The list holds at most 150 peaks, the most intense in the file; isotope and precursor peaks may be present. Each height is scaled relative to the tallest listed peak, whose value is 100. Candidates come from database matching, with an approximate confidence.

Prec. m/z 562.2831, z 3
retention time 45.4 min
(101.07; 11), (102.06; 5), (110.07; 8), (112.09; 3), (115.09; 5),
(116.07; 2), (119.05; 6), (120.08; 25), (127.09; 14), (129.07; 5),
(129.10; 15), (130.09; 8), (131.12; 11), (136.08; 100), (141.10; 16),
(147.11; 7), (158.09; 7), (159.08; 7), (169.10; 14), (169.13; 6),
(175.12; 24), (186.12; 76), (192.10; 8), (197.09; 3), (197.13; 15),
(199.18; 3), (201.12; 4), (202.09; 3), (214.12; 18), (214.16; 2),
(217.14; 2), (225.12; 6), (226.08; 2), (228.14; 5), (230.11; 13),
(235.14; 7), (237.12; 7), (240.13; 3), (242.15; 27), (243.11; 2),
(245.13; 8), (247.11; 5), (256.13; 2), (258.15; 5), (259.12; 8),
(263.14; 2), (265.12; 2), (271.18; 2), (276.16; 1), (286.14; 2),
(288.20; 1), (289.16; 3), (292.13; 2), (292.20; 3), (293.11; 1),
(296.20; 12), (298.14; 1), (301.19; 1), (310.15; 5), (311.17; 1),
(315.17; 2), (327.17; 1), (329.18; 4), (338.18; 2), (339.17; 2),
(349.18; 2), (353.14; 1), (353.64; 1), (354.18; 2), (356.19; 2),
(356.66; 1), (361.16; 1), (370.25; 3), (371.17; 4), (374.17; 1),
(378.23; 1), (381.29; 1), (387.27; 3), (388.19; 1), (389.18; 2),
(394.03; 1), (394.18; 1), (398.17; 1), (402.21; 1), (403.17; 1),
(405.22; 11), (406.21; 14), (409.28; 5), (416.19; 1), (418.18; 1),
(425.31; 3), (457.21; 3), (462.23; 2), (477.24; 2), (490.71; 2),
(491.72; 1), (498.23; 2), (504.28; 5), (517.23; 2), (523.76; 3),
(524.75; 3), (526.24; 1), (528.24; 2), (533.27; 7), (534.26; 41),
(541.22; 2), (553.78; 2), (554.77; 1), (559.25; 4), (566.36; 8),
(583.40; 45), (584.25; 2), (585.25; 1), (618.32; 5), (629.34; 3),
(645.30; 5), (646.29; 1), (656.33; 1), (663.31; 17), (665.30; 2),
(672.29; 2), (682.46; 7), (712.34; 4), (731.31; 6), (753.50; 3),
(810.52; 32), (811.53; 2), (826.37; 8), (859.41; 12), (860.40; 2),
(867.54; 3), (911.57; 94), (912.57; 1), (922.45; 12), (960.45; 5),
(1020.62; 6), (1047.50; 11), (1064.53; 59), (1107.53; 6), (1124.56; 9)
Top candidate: LQYVLNQYEGAGSSR
Confidence in the match: secure
Mods: none | Formula: C73H113N21O25 | Mass error: +3.5 ppm | Intensity explained: 28% | Bonds covered: 10 of 14 | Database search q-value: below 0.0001 | Observed mass: 1683.827 Da | Residues whose order the peaks leave open: L1-Q2, L5-Q7
Peaks accounted for: 175.12 -> y(1), 349.18 -> y(3), 406.21 -> y(4), 477.24 -> y(5), 534.26 -> y(6), 663.31 -> y(7), 826.37 -> y(8), 242.15 -> b(2), 405.22 -> b(3), 504.28 -> b(4), 158.09 -> y(1)-NH3, 245.13 -> y(2)-NH3, 389.18 -> y(4)-NH3, 517.23 -> y(6)-NH3, 259.12 -> y(6)-NH3++, 645.30 -> y(7)-H2O, 646.29 -> y(7)-NH3, 225.12 -> b(2)-NH3, 388.19 -> b(3)-NH3, 214.16 -> a(2), 356.19 -> int. LNQ, 101.07 -> immonium Q, 102.06 -> immonium E, 112.09 -> immonium R-NH3, 136.08 -> immonium Y

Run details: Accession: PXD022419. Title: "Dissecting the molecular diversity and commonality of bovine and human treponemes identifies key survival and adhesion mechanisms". Experimental condition: material: cell pellet. The protease used was trypsin. Which instrument? Q Exactive.